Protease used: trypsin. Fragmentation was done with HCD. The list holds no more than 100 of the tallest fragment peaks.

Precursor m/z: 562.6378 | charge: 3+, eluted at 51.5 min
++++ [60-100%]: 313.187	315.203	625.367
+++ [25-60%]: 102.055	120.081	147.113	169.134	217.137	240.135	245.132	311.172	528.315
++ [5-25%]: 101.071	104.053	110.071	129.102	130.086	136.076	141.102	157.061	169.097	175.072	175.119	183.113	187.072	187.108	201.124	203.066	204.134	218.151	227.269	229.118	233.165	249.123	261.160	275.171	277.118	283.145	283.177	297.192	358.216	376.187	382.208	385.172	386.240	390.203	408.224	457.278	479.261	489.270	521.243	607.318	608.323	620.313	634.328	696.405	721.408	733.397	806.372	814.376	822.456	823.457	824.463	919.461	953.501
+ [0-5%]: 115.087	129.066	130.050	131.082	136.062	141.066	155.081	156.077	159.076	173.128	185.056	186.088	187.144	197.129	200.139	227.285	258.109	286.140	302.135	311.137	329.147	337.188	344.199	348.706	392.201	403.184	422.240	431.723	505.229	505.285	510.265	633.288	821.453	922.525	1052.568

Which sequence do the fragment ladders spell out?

Precursor record: m/z 562.6378 | charge 3+ | neutral mass 1684.892 Da.

The y series is read from the C-terminus and starts from water plus a proton (19.018):
y1 147.113: +128.095 = K
y2 218.151: +71.038 = A
y3 315.203: +97.052 = P
y4 386.240: +71.037 = A
y5 457.278: +71.038 = A
y6 528.315: +71.037 = A
y7 625.367: +97.052 = P
y8 696.405: +71.038 = A
y(n) 824.463: +128.058 = a gap consistent with Q, or A + G
y(n) 953.501: +129.038 = E
y(n) 1052.568: +99.067 = V
The gap from the last y ion to the whole peptide (MH+) is 633.33, which corresponds to an unresolved gap

b series from the N-terminal end, starting value H+ (1.007):
b2 245.132: +244.125 = a gap consistent with F + P, or L/I + M
b3 358.216: +113.084 = L/I
b4 505.285: +147.069 = F
b5 634.328: +129.043 = E
b6 733.397: +99.069 = V
b(n) 919.461: +186.064 = a gap consistent with W, or A + D, or E + G

Given the precursor mass, the b ion at 919.461 and the y ion at 824.463 break bonds that are 57.02 apart: G
Given the precursor mass, the b ion at 919.461 and the y ion at 696.405 break bonds that are 71.04 apart: A

These singly charged ions give only part of the sequence: [gap 244.125]LFEVEGAAPAAAPAK. Any L could be I.

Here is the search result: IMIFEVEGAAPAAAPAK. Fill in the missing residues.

244.125 = IM (calculated 244.125)
Whole peptide: calculated 1684.886 Da, measured 1684.892.

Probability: 99%
Ion assignments: int. GA-CO = 101.071, immonium E = 102.055, immonium M = 104.053, immonium F = 120.081, int. GA = 129.066, y1-H2O = 129.102, y1-NH3 = 130.086, int. AP-CO = 141.102, y1 = 147.113, int. EG-CO = 159.076, int. AP = 169.097, int. EG = 187.072, y2-H2O = 200.139, y2-NH3 = 201.124, a2 = 217.137, y2 = 218.151, int. EV = 229.118, int. IF-CO = 233.165, int. AAP = 240.135, b2 = 245.132, int. FE-CO = 249.123, int. EGA = 258.109, int. IF = 261.160, int. FE = 277.118, int. VEG = 286.140, y3-H2O = 297.192, int. AAPA = 311.172, y7(2+) = 313.187, y3 = 315.203, int. EGAA = 329.147, y8(2+) = 348.706, b3 = 358.216, int. FEV = 376.187, y4 = 386.240, int. IFE = 390.203, int. MIF = 392.201, int. PAAAP = 408.224, y5 = 457.278, int. PAAAPA = 479.261, int. IFEV = 489.270, int. FEVE = 505.229, b4 = 505.285, int. MIFE = 521.243, y6 = 528.315, y7 = 625.367, b5 = 634.328, y8 = 696.405, b6 = 733.397, y10 = 824.463, b8 = 919.461, y11 = 953.501, y12 = 1052.568